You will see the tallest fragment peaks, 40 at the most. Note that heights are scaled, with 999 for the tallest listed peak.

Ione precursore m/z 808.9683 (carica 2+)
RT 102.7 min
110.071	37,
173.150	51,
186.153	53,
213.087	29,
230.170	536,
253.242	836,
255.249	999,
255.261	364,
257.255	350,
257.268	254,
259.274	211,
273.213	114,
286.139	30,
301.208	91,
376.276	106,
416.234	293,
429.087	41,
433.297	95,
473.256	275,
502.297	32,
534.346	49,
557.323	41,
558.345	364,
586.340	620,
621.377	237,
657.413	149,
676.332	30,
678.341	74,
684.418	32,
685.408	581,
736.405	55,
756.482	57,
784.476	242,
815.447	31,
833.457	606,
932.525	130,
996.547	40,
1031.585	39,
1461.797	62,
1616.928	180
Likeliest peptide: [TMT6plex]-ADGLVVPDSTGK[TMT6plex]
Certainty: 99%
Modified residues: a TMT 6/10/11-plex tag on the N-terminus and a TMT 6/10/11-plex tag on K12 | Elemental formula: C65[13C]8H123N15[15N]2O23 | Error: +2.1 ppm | Matched intensity: 59% | Bonds covered: 11 of 11 | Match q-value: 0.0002 | Observed mass: 1615.922 Da | Residues whose order the peaks leave open: none
Fragment assignments: 586.340 b4; 833.457 y6; 685.408 b5; 230.170 cleaved tag; 558.345 a4; 416.234 b2; 473.256 b3; 784.476 b6; 621.377 y4; 1616.928 prec; 657.413 a5; 932.525 y7; 273.213 a1; 376.276 y1; 433.297 y2; 301.208 b1; 756.482 a6; 736.405 y5; 534.346 y3; 996.547 b8; 1031.585 y8; 815.447 y6-H2O; 286.139 int. DGL; 213.087 int. PD

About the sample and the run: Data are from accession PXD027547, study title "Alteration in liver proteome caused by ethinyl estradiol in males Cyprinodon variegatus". The sample originates from Cyprinodon variegatus. The sample: run type: fraction series; material: liver; sex: male; TMT mix: 5 ethinyl estradiol 100 ng/L pools and 5 solvent control (DMSO) pools; time: 7 days exposure. Enzyme used for proteolysis: trypsin. Instrument of acquisition: LTQ Orbitrap Elite.